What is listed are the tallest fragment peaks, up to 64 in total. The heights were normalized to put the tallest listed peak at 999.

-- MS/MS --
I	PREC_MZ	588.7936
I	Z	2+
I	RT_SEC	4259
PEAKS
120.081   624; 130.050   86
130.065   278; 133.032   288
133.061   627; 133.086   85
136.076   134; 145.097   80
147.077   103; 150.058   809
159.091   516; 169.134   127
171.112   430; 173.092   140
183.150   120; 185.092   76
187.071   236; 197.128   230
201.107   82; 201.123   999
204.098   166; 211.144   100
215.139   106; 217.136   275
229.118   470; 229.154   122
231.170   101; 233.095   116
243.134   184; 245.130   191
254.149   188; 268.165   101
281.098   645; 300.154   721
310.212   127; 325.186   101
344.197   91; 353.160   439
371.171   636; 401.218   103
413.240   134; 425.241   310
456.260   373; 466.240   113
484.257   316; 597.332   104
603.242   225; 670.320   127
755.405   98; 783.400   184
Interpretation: LGELPSWIMM
Match confidence: 99%
Modified residues: none
Precursor error: +0.6 ppm
Share of listed intensity explained: 39%
Bonds covered: 7 of 9
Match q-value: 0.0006
Protein: ATP synthase F(0) complex subunit f, mitochondrial (Atp5mf, P56135)
Protein's organism: Mus musculus
Observed mass: 1175.573 Da
Peaks accounted for: 150.06 is y1, 159.09 is Imm-W, 171.11 is b2, 281.10 is y2, 300.15 is b3, 353.16 is int PSW-18, 371.17 is int PSW, 413.24 is b4, 484.26 is int LPSW, 597.33 is b6, 755.41 is a7, 783.40 is b7

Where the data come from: The sample is from Mus musculus. Enzyme: trypsin. Recorded with HCD fragmentation (instrument: Q Exactive HF).